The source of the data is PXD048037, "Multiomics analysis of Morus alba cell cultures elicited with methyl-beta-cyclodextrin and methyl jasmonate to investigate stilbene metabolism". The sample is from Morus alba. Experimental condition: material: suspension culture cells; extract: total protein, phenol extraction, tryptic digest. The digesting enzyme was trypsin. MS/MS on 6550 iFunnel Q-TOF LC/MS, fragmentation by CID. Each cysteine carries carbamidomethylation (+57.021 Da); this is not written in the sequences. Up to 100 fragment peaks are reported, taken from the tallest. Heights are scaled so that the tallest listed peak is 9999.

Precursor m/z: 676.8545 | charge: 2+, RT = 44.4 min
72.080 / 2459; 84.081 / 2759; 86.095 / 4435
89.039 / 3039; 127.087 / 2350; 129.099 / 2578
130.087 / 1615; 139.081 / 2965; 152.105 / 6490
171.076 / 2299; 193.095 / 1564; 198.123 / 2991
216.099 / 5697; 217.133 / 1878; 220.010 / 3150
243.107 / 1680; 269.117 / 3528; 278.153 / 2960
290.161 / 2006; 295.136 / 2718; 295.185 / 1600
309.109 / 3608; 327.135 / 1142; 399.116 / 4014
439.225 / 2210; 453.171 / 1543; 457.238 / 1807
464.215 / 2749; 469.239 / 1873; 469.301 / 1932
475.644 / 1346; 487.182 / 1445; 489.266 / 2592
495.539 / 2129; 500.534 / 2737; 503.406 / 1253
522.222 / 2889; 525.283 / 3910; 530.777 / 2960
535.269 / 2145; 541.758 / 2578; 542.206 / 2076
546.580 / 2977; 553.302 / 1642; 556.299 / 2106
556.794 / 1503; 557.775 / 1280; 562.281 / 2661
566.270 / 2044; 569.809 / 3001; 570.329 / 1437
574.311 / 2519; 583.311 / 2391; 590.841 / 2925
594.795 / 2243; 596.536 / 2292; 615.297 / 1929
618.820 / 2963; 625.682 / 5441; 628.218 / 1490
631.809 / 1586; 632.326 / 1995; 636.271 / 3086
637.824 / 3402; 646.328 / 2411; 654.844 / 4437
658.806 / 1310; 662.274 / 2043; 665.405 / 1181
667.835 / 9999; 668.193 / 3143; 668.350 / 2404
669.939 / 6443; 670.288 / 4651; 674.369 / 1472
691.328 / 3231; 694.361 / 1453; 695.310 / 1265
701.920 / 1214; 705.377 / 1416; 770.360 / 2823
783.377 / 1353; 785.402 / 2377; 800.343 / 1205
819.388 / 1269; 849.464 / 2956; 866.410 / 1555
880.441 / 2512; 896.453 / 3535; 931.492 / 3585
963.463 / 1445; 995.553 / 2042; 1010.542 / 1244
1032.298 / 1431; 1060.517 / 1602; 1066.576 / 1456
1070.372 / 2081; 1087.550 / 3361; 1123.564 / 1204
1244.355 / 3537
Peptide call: TNAGILLPESSTK with a sodium ion in place of a proton (+21.982 Da); the site is not settled, probability 0.25
Measured neutral mass: 1351.694 Da
Peak annotations: 84.081 [Imm-K-NH3]; 86.095 [Imm-L/I]; 130.087 [y1-NH3]; 216.099 [b2]; 327.135 [b4-NH3]; 439.225 [b5-H2O]; 457.238 [b5]; 525.283 [y10-NH3 2+]; 553.302 [b6-NH3]; 570.329 [b6]; 665.405 [b7-H2O]; 668.350 [p-NH3 2+]; 783.377 [y7]; 896.453 [y8]; 931.492 [b9]; 1066.576 [y10]; 1087.550 [b11-H2O]